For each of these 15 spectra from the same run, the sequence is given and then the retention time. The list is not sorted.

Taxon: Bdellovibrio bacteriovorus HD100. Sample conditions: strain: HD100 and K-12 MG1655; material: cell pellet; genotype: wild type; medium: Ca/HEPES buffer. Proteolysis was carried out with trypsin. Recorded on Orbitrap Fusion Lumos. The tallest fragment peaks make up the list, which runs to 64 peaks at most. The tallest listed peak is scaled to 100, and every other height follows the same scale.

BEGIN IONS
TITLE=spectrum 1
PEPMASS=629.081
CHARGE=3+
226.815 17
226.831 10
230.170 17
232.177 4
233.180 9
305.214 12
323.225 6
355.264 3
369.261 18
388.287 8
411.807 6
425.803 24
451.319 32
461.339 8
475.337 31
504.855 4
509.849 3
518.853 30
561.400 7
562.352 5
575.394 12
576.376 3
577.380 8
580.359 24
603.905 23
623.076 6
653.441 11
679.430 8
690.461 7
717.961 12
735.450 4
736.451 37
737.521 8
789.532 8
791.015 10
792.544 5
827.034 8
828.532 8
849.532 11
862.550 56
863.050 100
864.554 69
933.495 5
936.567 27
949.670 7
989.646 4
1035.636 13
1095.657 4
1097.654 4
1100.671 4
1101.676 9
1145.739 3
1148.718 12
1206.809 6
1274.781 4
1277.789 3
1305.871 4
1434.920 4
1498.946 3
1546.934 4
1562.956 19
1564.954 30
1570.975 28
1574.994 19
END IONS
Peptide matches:
1) (tmtpro)-K(tmtpro)IVSLGVEK(tmtpro) (0.99)
Peak identities: cleaved tag = 305.214, b1 2+ = 369.261, b2 2+ = 425.803, y1 = 451.319, b3 2+ = 475.337, b4-H2O 2+ = 509.849, b4 2+ = 518.853, y2-H2O = 562.352, b5 2+ = 575.394, y2 = 580.359, b6 2+ = 603.905, parent-H2O 3+ = 623.076, b7 2+ = 653.441, y3 = 679.430, b8 2+ = 717.961, y4 = 736.451, b1 = 737.521, y5 = 849.532, y6 = 936.567, b3 = 949.670, y7 = 1035.636, y8 = 1148.718, b6 = 1206.809, b7 = 1305.871, b8 = 1434.920
RT: 64.6 min

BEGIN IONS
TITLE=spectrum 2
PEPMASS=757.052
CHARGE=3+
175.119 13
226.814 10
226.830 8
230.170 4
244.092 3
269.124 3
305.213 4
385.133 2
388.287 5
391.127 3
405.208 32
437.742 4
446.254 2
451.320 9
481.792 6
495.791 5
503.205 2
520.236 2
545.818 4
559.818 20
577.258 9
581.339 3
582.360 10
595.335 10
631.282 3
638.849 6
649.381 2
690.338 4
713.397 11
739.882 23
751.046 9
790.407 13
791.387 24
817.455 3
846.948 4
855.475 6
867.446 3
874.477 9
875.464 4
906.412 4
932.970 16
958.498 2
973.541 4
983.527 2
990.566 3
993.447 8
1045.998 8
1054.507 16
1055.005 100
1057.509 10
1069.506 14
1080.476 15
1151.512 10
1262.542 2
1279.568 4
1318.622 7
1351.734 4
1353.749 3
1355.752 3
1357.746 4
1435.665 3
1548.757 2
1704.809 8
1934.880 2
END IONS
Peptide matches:
1) (tmtpro)-MRELGVQASSDTIGDTER (0.99)
Peak identities: y1 = 175.119, cleaved tag = 305.213, y3 = 405.208, b5-NH3 2+ = 437.742, b5 2+ = 446.254, b6 2+ = 495.791, y4-NH3 = 503.205, y4 = 520.236, b7 2+ = 559.818, y5 = 577.258, b8 2+ = 595.335, y12-H2O 2+ = 631.282, b9 2+ = 638.849, y6 = 690.338, b11 2+ = 739.882, parent-H2O 3+ = 751.046, b12 2+ = 790.407, y7 = 791.387, b4-NH3 = 817.455, b13 2+ = 846.948, b5-NH3 = 874.477, b14 2+ = 875.464, y8 = 906.412, b15 2+ = 932.970, b6-NH3 = 973.541, b6 = 990.566, y9 = 993.447, y10 = 1080.476, y11 = 1151.512, y12-NH3 = 1262.542, y12 = 1279.568, y14 = 1435.665, y15 = 1548.757
RT: 53.0 min

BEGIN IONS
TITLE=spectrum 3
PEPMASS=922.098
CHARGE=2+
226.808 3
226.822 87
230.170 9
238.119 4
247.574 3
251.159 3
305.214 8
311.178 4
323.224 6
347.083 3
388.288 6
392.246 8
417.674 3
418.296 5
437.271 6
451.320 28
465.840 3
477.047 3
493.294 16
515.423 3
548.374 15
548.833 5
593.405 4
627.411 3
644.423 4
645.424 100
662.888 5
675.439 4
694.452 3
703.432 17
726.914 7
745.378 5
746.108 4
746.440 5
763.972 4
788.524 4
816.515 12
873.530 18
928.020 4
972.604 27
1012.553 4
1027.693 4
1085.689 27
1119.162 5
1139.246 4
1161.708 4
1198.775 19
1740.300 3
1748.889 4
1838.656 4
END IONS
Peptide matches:
1) (tmtpro)-STPIIGVLIPPK(tmtpro) (0.99)
Peak identities: cleaved tag = 305.214, b1 = 392.246, y1 = 451.320, b2 = 493.294, y2 = 548.374, internal PIIGVL = 593.405, y3-H2O = 627.411, y3 = 645.424, a4 = 675.439, b4 = 703.432, a5 = 788.524, b5 = 816.515, b6 = 873.530, b7 = 972.604, y7 = 1027.693, b8 = 1085.689, b9 = 1198.775
RT: 86.4 min

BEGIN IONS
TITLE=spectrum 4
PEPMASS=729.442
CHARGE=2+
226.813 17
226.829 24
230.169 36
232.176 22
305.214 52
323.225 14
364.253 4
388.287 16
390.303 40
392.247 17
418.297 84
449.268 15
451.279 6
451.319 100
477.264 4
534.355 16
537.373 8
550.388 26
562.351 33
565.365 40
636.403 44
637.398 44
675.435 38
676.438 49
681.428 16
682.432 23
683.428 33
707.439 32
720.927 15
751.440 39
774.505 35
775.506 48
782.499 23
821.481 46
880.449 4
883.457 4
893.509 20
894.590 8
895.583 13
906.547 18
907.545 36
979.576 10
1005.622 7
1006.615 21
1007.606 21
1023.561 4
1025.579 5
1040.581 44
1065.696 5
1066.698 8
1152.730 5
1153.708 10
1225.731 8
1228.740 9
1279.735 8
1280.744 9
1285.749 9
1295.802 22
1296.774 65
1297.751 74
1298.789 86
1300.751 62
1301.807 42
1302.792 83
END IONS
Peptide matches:
1) (tmtpro)-IFAANWK(tmtpro) (0.99)
Peak identities: cleaved tag = 305.214, a1 = 390.303, b1 = 418.297, y1 = 451.319, a2 = 537.373, b2 = 565.365, b3 = 636.403, y2 = 637.398, b4 = 707.439, parent-NH3 2+ = 720.927, y3 = 751.440, b5 = 821.481, y5 = 893.509, y6-NH3 = 1023.561, y6 = 1040.581
Further peaks fit a co-eluting peptide: (tmtpro)-SGLLVMVK(tmtpro), 2+, precursor 727.97. Ions: b2 = 449.268, y2 = 550.388, b3 = 562.351, b4 = 675.435, y3 = 681.428, b5 = 774.505
RT: 79.0 min

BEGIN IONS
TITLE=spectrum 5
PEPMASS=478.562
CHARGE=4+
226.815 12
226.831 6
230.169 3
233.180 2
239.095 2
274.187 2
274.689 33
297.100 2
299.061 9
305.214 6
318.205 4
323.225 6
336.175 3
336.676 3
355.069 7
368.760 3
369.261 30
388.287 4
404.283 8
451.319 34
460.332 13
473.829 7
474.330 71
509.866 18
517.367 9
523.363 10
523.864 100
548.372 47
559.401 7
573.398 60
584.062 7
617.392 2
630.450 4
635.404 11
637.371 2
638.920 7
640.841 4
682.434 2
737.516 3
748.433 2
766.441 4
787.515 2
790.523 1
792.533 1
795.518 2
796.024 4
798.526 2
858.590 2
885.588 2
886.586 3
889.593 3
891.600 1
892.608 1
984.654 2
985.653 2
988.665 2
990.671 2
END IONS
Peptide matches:
1) (tmtpro)-K(tmtpro)PLVVMSPK(tmtpro) (0.99)
Peak identities: y2 2+ = 274.689, cleaved tag = 305.214, y3 2+ = 318.205, b1 2+ = 369.261, y1 = 451.319, b3 2+ = 474.330, b4 2+ = 523.864, y2 = 548.372, b5 2+ = 573.398, y3-H2O = 617.392, y3 = 635.404, b6 2+ = 638.920, b7 2+ = 682.434, b1 = 737.516, y4-H2O = 748.433, y4 = 766.441
RT: 64.9 min

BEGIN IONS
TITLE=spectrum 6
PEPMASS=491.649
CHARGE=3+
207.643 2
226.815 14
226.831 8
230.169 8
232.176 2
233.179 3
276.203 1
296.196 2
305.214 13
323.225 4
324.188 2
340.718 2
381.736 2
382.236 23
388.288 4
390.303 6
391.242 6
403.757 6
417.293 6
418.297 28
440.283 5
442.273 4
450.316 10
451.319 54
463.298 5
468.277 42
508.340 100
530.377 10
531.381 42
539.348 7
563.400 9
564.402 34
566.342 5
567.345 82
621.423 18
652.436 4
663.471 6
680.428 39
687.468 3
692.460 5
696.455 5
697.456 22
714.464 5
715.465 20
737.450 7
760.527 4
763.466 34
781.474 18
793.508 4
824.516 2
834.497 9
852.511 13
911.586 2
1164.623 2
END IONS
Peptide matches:
1) (tmtpro)-YVLTALGK(tmtpro) (0.99)
Peak identities: cleaved tag = 305.214, a1 = 440.283, y1 = 451.319, b1 = 468.277, y2 = 508.340, a2 = 539.348, b2 = 567.345, y3 = 621.423, a3 = 652.436, b3 = 680.428, y4 = 692.460, b4-H2O = 763.466, b4 = 781.474, y5 = 793.508, a5 = 824.516, b5-H2O = 834.497, b5 = 852.511
RT: 77.8 min

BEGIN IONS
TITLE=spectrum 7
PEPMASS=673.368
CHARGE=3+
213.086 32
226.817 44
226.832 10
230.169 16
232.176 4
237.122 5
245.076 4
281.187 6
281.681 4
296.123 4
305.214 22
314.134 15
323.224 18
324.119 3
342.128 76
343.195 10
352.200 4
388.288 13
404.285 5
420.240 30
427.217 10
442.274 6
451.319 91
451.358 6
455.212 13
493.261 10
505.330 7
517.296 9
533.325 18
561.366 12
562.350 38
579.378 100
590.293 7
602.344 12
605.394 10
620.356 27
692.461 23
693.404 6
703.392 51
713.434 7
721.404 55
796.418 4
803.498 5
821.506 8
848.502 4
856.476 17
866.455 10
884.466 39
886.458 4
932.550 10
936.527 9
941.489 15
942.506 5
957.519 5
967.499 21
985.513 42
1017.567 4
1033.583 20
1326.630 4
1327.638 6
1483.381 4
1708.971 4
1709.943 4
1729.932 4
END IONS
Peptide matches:
1) (tmtpro)-DLSTYTPDEIQK(tmtpro) (0.99)
Peak identities: internal PD = 213.086, internal DE = 245.076, y2-NH3 2+ = 281.681, internal TPD-H2O = 296.123, cleaved tag = 305.214, internal TPD = 314.134, internal PDE-H2O = 324.119, internal PDE = 342.128, b1 = 420.240, y1 = 451.319, internal PDEI = 455.212, a2 = 505.330, y6 2+ = 517.296, b2 = 533.325, y2-H2O = 561.366, y2-NH3 = 562.350, y2 = 579.378, b3-H2O = 602.344, b3 = 620.356, y3 = 692.461, a4 = 693.404, b4-H2O = 703.392, b4 = 721.404, y4-H2O = 803.498, y4 = 821.506, a5 = 856.476, b5-H2O = 866.455, b5 = 884.466, y5 = 936.527, a6 = 957.519, b6-H2O = 967.499, b6 = 985.513, y6 = 1033.583, b9 = 1326.630, b9 isotope = 1327.638
RT: 63.3 min

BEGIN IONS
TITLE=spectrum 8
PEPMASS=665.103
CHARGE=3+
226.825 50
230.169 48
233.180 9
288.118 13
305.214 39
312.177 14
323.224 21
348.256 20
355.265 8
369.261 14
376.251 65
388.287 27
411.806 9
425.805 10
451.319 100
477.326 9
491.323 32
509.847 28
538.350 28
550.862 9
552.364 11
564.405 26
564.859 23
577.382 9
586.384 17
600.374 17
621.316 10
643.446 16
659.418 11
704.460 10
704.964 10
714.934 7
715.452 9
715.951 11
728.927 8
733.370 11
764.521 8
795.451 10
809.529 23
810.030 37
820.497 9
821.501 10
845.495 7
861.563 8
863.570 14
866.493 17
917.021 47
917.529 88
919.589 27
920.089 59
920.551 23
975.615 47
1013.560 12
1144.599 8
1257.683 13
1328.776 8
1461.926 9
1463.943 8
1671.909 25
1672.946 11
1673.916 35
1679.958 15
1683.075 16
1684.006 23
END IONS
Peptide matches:
1) (tmtpro)-APIK(tmtpro)PNSIIK(tmtpro) (0.99)
Peak identities: cleaved tag = 305.214, a1 = 348.256, b1 = 376.251, y1 = 451.319, b4 2+ = 509.847, y2 = 564.405, b3 = 586.384, internal PIK(tmtpro) = 643.446, y7 2+ = 704.460, y7 2+ isotope = 704.964, b8 2+ = 715.452, b8 2+ isotope = 715.951, y4 = 764.521, y9 2+ = 809.529, y9 2+ isotope = 810.030, y6 = 975.615
RT: 63.4 min

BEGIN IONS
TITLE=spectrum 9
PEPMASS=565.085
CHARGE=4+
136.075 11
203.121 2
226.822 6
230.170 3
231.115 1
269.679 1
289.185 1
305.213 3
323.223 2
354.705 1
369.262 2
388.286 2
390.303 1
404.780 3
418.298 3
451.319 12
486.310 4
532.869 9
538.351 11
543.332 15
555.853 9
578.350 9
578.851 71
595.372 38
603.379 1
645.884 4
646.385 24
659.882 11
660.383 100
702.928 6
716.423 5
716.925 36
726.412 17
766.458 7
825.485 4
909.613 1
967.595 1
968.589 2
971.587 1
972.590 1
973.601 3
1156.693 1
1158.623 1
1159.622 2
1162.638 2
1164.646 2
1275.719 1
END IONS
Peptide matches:
1) (tmtpro)-K(tmtpro)AYGGAYIVMGSK(tmtpro) (0.99)
Peak identities: Y immonium = 136.075, internal VM-CO = 203.121, internal VM = 231.115, y2 2+ = 269.679, y3-H2O 2+ = 289.185, cleaved tag = 305.213, y4-H2O 2+ = 354.705, b1 2+ = 369.262, b2 2+ = 404.780, y1 = 451.319, b3 2+ = 486.310, y2 = 538.351, b5 2+ = 543.332, y3-NH3 = 578.350, b6 2+ = 578.851, y3 = 595.372, b7 2+ = 660.383, b8 2+ = 716.925, y4 = 726.412, b9 2+ = 766.458, y5 = 825.485, b6 = 1156.693
RT: 64.9 min

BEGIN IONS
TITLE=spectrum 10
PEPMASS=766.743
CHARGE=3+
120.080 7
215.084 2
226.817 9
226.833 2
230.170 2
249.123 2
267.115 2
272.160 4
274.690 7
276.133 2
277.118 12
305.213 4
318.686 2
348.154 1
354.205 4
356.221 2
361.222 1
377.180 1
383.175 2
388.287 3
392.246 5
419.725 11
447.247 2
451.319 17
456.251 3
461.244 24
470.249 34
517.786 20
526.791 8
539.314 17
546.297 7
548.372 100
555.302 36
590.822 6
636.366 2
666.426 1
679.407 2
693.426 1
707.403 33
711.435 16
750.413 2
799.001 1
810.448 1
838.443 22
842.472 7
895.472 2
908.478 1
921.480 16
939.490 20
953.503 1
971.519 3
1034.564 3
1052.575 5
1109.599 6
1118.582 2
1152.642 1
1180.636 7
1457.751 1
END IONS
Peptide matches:
1) (tmtpro)-SFPAMTLGAFEMYPK(tmtpro) (0.99)
Peak identities: F immonium = 120.080, internal FE-CO = 249.123, internal TLG = 272.160, y2 2+ = 274.690, internal GAF = 276.133, internal FE = 277.118, cleaved tag = 305.213, internal AFE = 348.154, y3 2+ = 356.221, b1 = 392.246, y1 = 451.319, b2 = 539.314, y2 = 548.372, b3 = 636.366, a4 = 679.407, y3-H2O = 693.426, b4 = 707.403, y3 = 711.435, a5 = 810.448, b5 = 838.443, y4 = 842.472, b6-H2O = 921.480, b6 = 939.490, y5-H2O = 953.503, y5 = 971.519, b7-H2O = 1034.564, b7 = 1052.575, b8 = 1109.599, y6 = 1118.582, a9 = 1152.642, b9 = 1180.636
RT: 89.7 min

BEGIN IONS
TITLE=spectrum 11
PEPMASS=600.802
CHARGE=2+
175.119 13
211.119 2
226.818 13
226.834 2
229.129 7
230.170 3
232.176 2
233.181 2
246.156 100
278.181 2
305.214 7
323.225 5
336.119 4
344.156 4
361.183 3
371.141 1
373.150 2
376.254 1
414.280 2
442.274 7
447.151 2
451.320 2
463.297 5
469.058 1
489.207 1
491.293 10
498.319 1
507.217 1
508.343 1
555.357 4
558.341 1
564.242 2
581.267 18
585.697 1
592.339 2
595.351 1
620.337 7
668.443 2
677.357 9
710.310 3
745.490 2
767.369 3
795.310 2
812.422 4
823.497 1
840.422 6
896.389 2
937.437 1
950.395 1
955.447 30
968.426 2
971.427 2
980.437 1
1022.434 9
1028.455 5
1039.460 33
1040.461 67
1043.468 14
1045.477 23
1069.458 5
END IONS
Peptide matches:
1) (tmtpro)-WEGYDAR (0.99)
Peak identities: y1 = 175.119, y2-NH3 = 229.129, y2 = 246.156, cleaved tag = 305.214, internal GYD = 336.119, y3-NH3 = 344.156, y3 = 361.183, a1 = 463.297, b1 = 491.293, y4-NH3 = 507.217, y5-NH3 = 564.242, y5 = 581.267, a2 = 592.339, b2 = 620.337, b3 = 677.357, y6 = 710.310, a4 = 812.422, b4 = 840.422, b5-H2O = 937.437, b5 = 955.447
RT: 49.9 min

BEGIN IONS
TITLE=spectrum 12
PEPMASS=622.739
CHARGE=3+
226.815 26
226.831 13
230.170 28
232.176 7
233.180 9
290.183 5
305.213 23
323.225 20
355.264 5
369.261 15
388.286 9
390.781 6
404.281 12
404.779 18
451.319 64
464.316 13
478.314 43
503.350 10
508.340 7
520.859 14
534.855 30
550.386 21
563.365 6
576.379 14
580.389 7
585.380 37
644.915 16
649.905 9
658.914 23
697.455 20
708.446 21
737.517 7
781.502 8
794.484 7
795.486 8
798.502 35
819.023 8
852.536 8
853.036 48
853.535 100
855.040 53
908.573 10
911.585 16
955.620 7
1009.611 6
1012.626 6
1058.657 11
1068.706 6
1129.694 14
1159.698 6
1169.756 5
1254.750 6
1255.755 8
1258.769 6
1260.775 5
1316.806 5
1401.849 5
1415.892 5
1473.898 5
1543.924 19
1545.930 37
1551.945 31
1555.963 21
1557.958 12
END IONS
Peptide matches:
1) (tmtpro)-K(tmtpro)AFLTFVK(tmtpro) (0.99)
Peak identities: cleaved tag = 305.213, b1 2+ = 369.261, b2 2+ = 404.779, y1 = 451.319, b3 2+ = 478.314, b4 2+ = 534.855, y2 = 550.386, b5-H2O 2+ = 576.379, b5 2+ = 585.380, b6-H2O 2+ = 649.905, b6 2+ = 658.914, y3 = 697.455, b7 2+ = 708.446, b1 = 737.517, y4 = 798.502, y5 = 911.585, b3 = 955.620, y6 = 1058.657, b4 = 1068.706, y7 = 1129.694, b5 = 1169.756, b6 = 1316.806, b7 = 1415.892
RT: 78.6 min

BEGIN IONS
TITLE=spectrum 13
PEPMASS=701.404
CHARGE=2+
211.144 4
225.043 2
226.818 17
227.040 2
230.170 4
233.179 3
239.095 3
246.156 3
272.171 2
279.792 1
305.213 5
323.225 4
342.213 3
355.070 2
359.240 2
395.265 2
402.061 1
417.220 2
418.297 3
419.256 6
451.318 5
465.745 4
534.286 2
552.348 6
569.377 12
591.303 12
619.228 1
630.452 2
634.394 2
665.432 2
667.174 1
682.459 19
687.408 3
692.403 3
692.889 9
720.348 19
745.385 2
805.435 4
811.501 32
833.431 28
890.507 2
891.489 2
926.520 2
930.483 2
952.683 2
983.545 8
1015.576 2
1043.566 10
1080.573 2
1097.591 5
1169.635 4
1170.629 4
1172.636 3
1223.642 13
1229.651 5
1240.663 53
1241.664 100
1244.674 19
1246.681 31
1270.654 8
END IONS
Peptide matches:
1) (tmtpro)-NGDEIPLIAR (0.99)
Peak identities: y2 = 246.156, cleaved tag = 305.213, y3-NH3 = 342.213, y3 = 359.240, internal PLIA = 395.265, b1 = 419.256, y5-NH3 = 552.348, y5 = 569.377, b3 = 591.303, y6-NH3 = 665.432, y6 = 682.459, parent-H2O 2+ = 692.403, parent-NH3 2+ = 692.889, b4 = 720.348, a5 = 805.435, y7 = 811.501, b5 = 833.431, y8 = 926.520, b6 = 930.483, y9 = 983.545, a7 = 1015.576, b7 = 1043.566
RT: 64.7 min

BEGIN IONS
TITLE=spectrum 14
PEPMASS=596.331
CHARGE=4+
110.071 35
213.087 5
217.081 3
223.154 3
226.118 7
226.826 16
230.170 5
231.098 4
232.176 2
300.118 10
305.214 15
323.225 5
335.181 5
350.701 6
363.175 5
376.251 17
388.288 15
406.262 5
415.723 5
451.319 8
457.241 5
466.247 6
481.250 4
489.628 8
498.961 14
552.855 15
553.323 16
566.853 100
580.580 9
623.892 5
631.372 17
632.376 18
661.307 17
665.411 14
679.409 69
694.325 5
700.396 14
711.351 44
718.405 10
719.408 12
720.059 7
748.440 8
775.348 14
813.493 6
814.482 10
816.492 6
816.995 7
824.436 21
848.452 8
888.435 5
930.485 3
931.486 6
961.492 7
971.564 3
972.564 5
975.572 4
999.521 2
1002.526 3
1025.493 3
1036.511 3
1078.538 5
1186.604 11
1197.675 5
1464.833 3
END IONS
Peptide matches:
1) (tmtpro)-TFFK(tmtpro)PQHINPNQM(ox)R (0.99)
Peak identities: H immonium = 110.071, cleaved tag = 305.214, internal PQH = 363.175, b1 = 406.262, b7 3+ = 498.961, b4 2+ = 566.853, y5 = 661.307, b6 2+ = 679.409, b3 = 700.396, y6-CH4SO = 711.351, y6 = 775.348, y7-CH4SO = 824.436, y7 = 888.435, y8-CH4SO = 961.492, y8 = 1025.493, y10-CH4SO = 1186.604
RT: 53.1 min

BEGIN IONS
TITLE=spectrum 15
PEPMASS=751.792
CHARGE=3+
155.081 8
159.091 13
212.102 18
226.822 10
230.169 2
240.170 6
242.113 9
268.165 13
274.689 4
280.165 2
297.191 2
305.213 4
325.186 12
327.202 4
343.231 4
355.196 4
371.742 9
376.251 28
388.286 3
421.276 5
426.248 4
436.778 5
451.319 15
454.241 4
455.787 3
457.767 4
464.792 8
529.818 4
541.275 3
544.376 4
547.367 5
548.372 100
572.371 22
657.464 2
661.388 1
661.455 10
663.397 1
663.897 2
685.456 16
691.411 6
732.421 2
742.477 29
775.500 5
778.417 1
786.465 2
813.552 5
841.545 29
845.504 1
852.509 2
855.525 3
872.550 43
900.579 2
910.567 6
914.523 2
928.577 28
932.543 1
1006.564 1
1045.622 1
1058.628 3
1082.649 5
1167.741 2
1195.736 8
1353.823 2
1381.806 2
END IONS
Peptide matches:
1) (tmtpro)-APVLGVSPGLWPNLPK(tmtpro) (0.99)
Peak identities: internal PG = 155.081, W immonium = 159.091, internal PN = 212.102, internal SPG = 242.113, internal PGL = 268.165, y2 2+ = 274.689, cleaved tag = 305.213, internal PNL = 325.186, internal SPGL = 355.196, b1 = 376.251, y5 2+ = 436.778, y1 = 451.319, internal PGLW = 454.241, y6 2+ = 529.818, a3 = 544.376, y2 = 548.372, b3 = 572.371, a4 = 657.464, y3 = 661.455, y9 2+ = 663.397, y9 2+ isotope = 663.897, b4 = 685.456, b5 = 742.477, y4 = 775.500, a6 = 813.552, b6 = 841.545, y5-NH3 = 855.525, y5 = 872.550, a7 = 900.579, b7-H2O = 910.567, b7 = 928.577, y6 = 1058.628, b9 = 1082.649, a10 = 1167.741, b10 = 1195.736, a11 = 1353.823, b11 = 1381.806
Further peaks fit a co-eluting peptide: (tmtpro)-LDQAISLLSSASSQVK(tmtpro), 3+, precursor 752.44. Ions: b4 = 732.421, b5 = 845.504, y5 = 852.509, b7 = 1045.622
RT: 88.4 min